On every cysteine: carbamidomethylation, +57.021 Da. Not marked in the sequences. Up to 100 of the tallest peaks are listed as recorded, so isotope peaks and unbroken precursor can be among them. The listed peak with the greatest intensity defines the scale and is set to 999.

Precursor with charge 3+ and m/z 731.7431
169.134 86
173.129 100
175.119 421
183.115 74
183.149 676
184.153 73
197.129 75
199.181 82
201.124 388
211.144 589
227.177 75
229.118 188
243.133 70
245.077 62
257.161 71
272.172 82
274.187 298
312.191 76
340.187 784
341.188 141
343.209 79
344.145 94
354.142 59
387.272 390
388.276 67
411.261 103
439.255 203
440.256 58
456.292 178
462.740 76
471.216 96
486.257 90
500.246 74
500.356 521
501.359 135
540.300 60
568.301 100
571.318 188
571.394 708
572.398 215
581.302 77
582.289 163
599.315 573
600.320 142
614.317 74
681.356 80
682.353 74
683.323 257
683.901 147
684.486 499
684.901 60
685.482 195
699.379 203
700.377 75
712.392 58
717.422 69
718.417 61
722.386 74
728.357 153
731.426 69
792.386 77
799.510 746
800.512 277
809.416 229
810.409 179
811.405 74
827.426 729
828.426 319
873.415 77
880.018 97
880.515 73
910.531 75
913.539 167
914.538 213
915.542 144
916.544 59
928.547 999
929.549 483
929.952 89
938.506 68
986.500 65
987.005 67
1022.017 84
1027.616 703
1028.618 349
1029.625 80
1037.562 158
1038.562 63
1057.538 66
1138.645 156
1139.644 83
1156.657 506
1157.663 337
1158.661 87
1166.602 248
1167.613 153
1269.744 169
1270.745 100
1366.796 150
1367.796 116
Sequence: DLKEQGGVPLEVEDLALLVR - confident, 99%
Modifications: none | Molecular formula: C97H165N25O32 | Precursor error: +1.0 ppm | Protein: histidine kinase (MXAN_0461, Q1DF42) | Position in protein: 113-132 | Precursor neutral mass: 2192.207 Da | Residues the ladder does not order: D1-L2, K3-E4, D14-L15
Annotated peaks:
175.119	y1
274.187	y2
387.272	y3
500.356	y4
571.394	y5
799.510	y7
928.547	y8
1027.616	y9
1156.657	y10
1269.744	y11
1366.796	y12
683.901	y12^2
229.118	b2
486.257	b4
614.317	b5
728.357	b7
827.426	b8
462.740	b9^2
1037.562	b10
1166.602	b11
257.161	y2-NH3
910.531	y8-H2O
1138.645	y10-H2O
340.187	b3-NH3
809.416	b8-H2O
201.124	a2
169.134	int VP-CO
183.149	int PL-CO
197.129	int VP
199.181	int LL-CO
211.144	int PL
227.177	int LL
243.133	int LE
245.077	int ED
344.145	int VED
439.255	int VPLE
568.301	int PLEVE
683.323	int PLEVED
184.153	int PL-CO 13C
341.188	b3-NH3 13C
388.276	y3 13C
440.256	int VPLE 13C
501.359	y4 13C
572.398	y5 13C
800.512	y7 13C
828.426	b8 13C
929.549	y8 13C
1028.618	y9 13C
1029.625	y9 13C2
1038.562	b10 13C
1139.644	y10-H2O 13C
1157.663	y10 13C
1158.661	y10 13C2
1167.613	b11 13C
1270.745	y11 13C
1367.796	y12 13C

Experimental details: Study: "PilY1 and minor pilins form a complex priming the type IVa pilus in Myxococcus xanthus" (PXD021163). The biological material was derived from Myxococcus xanthus DK 1622. The sample: strain: DK1622 derivative. enzyme=trypsin. Acquisition was done on Q Exactive.